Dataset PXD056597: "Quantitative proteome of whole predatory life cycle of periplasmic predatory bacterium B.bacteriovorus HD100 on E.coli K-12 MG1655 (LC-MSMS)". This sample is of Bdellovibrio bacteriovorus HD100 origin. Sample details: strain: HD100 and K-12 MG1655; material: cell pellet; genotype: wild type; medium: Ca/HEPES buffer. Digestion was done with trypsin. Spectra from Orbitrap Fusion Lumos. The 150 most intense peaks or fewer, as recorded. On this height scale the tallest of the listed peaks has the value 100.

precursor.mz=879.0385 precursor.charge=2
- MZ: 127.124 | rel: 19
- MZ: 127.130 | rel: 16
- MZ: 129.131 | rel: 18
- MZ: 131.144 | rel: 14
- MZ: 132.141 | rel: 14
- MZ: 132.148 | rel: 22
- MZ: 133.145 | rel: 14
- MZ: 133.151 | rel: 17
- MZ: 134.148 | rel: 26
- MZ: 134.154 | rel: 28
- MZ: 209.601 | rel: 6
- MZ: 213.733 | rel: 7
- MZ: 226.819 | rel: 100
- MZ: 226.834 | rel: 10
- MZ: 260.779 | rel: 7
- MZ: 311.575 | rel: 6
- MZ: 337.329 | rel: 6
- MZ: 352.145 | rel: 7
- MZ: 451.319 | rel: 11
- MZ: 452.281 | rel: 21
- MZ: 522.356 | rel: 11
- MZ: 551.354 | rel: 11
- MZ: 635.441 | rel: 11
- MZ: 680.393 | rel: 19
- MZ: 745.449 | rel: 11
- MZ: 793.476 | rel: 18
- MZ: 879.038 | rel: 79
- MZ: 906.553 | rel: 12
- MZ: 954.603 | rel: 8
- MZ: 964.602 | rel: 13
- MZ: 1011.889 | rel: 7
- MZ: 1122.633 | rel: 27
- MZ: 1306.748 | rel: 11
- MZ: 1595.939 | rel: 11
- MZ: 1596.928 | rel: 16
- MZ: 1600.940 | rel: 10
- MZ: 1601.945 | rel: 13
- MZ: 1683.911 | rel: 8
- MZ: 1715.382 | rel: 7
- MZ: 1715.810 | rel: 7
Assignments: [(451.32, "y1 +K[TMTpro]"), (522.36, "y2 +A"), (635.44, "y3 +L"), (964.60, "y6 +LTD"), (452.28, "b1 +[TMTpro]-F"), (551.35, "b2 +V"), (680.39, "b3 +E"), (793.48, "b4 +L"), (906.55, "b5 +L"), (1122.63, "b7 +TD"), (1306.75, "b9 +LA"), (879.04, "precursor++"), (127.12, "reporter ion"), (127.13, "reporter ion"), (129.13, "reporter ion"), (131.14, "reporter ion"), (132.14, "reporter ion"), (132.15, "reporter ion"), (133.15, "reporter ion"), (133.15, "reporter ion"), (134.15, "reporter ion"), (134.15, "reporter ion")]
Proposed peptide: [TMTpro]-FVELLTDLAK[TMTpro] [almost certain]
Modified residues: a TMTpro tag on the N-terminus and a TMTpro tag on K10 | Molecular formula: C70[13C]14H139N13[15N]4O22 | Theoretical neutral mass: 1756.0632 Da | Share of listed intensity explained: 64% | Cleavages seen: 8 of 9 | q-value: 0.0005 | Protein's organism: Bdellovibrio bacteriovorus